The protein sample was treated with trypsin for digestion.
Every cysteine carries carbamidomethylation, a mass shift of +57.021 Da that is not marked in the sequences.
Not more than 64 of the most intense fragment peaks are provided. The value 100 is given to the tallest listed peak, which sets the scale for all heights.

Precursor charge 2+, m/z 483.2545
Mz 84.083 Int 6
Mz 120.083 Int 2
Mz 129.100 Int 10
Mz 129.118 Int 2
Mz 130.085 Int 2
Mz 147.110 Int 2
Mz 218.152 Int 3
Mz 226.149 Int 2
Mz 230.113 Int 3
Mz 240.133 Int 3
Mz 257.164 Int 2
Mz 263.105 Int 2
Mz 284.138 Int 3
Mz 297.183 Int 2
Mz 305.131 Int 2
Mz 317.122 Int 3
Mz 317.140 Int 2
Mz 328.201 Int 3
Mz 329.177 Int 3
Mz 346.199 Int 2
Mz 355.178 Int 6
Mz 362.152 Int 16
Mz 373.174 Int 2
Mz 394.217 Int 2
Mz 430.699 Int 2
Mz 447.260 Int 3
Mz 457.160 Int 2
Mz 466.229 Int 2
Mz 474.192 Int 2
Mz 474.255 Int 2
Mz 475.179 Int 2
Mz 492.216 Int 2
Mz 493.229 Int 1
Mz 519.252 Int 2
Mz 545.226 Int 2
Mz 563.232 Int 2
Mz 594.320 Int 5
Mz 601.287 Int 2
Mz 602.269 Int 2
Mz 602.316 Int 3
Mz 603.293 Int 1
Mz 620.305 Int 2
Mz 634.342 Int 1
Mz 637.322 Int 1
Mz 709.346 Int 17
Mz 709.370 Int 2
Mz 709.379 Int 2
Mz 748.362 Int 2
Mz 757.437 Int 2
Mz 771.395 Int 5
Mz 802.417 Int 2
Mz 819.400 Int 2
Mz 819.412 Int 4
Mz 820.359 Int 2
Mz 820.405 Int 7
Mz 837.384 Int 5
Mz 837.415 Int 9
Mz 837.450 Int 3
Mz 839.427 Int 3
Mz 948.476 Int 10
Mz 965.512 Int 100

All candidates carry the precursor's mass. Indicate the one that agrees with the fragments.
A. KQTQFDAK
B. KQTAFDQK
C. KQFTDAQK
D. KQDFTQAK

D, namely KQDFTQAK. b and y ions matched: 7 for A, 5 for B, 6 for C and 11 for D.

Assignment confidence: firm, 99%
Labelled peaks:
218.152 → y2
447.260 → y4
594.320 → y5
709.346 → y6
355.178 → y6^2
837.415 → y7
257.164 → b2
519.252 → b4
620.305 → b5
748.362 → b6
819.400 → b7
130.085 → y1-17
329.177 → y3-17
240.133 → b2-17
474.255 → p-18^2
965.512 → p
120.083 → Imm-F